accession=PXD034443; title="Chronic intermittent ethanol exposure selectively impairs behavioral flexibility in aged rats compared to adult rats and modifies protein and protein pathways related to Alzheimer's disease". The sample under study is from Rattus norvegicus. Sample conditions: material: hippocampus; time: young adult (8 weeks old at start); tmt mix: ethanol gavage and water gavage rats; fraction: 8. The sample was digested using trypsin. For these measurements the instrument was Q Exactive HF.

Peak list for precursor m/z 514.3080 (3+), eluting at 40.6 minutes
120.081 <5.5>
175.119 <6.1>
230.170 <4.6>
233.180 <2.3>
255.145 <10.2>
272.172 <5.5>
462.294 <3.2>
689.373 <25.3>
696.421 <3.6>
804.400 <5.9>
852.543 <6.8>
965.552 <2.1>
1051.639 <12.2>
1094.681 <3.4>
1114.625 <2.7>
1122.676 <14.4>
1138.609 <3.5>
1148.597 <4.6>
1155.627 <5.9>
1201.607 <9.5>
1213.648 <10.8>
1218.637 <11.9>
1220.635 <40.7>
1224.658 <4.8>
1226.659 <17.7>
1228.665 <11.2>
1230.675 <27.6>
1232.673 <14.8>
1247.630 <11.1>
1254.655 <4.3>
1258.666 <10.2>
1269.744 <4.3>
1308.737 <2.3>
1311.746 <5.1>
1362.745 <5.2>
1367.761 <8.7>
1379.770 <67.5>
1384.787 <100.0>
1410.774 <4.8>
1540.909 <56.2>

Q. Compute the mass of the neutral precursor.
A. The neutral mass is 1539.902 Da, from (m/z − 1.00728) × 3.

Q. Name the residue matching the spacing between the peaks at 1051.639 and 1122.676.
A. gap=71.037; residue=alanine (A); residue mass=71.037

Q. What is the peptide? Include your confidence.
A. (tmtpro)-K(tmtpro)DAQAFPR
Posterior probability: 0.99

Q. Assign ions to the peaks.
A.
imm. F: 120.081
y1: 175.119
y2-NH3: 255.145
y2: 272.172
b3++: 462.294
y6: 689.373
y7: 804.400
b2: 852.543
b4: 1051.639
a5: 1094.681
b5: 1122.676
b6: 1269.744
p: 1540.909